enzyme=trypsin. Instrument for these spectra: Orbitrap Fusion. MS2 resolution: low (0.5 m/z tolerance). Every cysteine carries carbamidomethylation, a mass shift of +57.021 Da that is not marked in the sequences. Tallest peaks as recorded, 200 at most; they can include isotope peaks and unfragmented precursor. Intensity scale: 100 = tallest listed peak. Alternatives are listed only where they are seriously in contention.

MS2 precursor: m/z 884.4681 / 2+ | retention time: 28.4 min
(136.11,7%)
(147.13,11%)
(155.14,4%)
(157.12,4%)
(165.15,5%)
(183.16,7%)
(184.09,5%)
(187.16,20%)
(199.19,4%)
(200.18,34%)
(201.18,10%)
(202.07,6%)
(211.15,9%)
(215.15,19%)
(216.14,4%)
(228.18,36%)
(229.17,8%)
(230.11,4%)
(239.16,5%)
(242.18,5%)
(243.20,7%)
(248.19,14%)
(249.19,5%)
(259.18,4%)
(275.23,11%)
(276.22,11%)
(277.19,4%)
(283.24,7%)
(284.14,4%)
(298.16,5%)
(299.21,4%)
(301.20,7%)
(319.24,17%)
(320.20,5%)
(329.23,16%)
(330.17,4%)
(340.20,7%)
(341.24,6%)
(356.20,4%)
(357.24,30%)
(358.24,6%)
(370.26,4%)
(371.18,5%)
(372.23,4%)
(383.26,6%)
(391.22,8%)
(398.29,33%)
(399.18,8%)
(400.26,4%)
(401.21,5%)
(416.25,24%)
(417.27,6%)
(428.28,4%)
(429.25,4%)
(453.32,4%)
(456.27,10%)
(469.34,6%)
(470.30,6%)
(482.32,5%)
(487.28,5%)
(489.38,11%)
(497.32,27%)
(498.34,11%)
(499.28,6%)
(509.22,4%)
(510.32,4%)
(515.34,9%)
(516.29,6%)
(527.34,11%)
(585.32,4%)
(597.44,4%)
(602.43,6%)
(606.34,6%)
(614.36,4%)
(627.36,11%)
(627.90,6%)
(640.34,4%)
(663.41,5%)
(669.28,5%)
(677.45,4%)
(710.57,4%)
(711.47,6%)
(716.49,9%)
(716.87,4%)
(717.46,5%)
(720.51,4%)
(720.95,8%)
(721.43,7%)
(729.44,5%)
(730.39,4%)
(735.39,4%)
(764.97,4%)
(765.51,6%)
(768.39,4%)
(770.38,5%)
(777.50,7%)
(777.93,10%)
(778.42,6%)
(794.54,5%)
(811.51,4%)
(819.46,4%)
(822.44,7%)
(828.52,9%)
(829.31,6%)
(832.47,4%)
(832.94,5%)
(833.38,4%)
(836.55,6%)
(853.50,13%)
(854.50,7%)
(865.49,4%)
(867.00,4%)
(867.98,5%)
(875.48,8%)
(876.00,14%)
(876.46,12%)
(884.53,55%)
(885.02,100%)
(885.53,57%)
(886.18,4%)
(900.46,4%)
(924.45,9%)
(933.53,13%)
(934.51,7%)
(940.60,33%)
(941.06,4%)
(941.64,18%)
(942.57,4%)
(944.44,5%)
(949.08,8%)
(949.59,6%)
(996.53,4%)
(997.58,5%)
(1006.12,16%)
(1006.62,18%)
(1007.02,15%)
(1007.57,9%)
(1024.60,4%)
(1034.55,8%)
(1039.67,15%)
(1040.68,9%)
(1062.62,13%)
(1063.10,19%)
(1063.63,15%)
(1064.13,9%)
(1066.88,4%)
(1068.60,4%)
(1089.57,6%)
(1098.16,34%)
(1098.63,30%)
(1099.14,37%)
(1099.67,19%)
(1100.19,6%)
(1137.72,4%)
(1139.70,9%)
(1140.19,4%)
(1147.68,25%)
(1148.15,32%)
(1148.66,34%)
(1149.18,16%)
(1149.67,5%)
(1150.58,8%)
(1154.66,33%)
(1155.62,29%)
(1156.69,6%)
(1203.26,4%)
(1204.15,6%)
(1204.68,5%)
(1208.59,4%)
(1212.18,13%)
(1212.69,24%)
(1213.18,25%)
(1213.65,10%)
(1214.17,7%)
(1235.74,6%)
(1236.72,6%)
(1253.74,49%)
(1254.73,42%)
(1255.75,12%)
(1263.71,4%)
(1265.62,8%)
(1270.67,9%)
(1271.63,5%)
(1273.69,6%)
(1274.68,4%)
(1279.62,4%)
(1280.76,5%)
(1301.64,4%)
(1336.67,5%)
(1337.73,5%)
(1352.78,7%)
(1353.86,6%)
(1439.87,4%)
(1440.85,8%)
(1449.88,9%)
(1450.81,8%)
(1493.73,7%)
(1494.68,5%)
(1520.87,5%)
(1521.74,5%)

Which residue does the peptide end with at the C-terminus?
Lysine [K].

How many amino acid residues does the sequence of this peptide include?
17 residues.

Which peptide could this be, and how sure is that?
DVNSVVDVSHNLGIATK
Estimated confidence: 0.99
Alternative assignments: -

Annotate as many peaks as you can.
| m/z | ion |
|---|---|
| 147.13 | y(1) |
| 248.19 | y(2) |
| 319.24 | y(3) |
| 489.38 | y(5) |
| 602.43 | y(6) |
| 716.49 | y(7) |
| 853.50 | y(8) |
| 940.60 | y(9) |
| 1039.67 | y(10) |
| 1154.66 | y(11) |
| 1253.74 | y(12) |
| 1352.78 | y(13) |
| 1439.87 | y(14) |
| 215.15 | b(2) |
| 329.23 | b(3) |
| 416.25 | b(4) |
| 515.34 | b(5) |
| 614.36 | b(6) |
| 729.44 | b(7) |
| 828.52 | b(8) |
| 1279.62 | b(12) |
| 640.34 | b(12)++ |
| 1336.67 | b(13) |
| 1449.88 | b(14) |
| 1520.87 | b(15) |
| 585.32 | y(6)-NH3 |
| 398.29 | b(4)-H2O |
| 497.32 | b(5)-H2O |
| 597.44 | b(6)-NH3 |
| 1034.55 | b(10)-H2O |
| 1148.66 | b(11)-H2O |
| 187.16 | a(2) |
| 487.28 | a(5) |
| 1024.60 | a(10) |
| 875.48 | prec-H2O++ |
| 417.27 | b(4) isotope |
| 854.50 | y(8) isotope |
| 1040.68 | y(10) isotope |
| 1155.62 | y(11) isotope |
| 1254.73 | y(12) isotope |
| 1337.73 | b(13) isotope |
| 1353.86 | y(13) isotope |
| 1450.81 | b(14) isotope |
| 1521.74 | b(15) isotope |